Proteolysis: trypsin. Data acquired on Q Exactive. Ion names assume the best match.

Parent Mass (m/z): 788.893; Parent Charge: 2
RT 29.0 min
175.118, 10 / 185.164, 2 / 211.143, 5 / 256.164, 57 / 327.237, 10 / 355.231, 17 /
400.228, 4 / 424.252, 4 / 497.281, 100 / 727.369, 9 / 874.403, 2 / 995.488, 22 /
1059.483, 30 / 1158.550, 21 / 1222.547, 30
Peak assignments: 175.118 is y1 | 400.228 is y4 | 497.281 is y5 | 727.369 is y7 | 874.403 is y8 | 1059.483 is y10 | 1222.547 is y11 | 256.164 is b3 | 355.231 is b4 | 995.488 is y10-CH4SO | 1158.550 is y11-CH4SO | 327.237 is a4
Call: AALVYGQM(ox)TEPPGAR
Est. probability: 0.99
Other contenders: none
Theoretical neutral mass: 1575.7715 Da | Explained intensity: 97% | Cleavages seen: 8 of 14 | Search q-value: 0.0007 | Neutral mass: 1575.771 Da | Residues whose order the peaks leave open: A1-L3, G6-Q7, T9-E10, P12-A14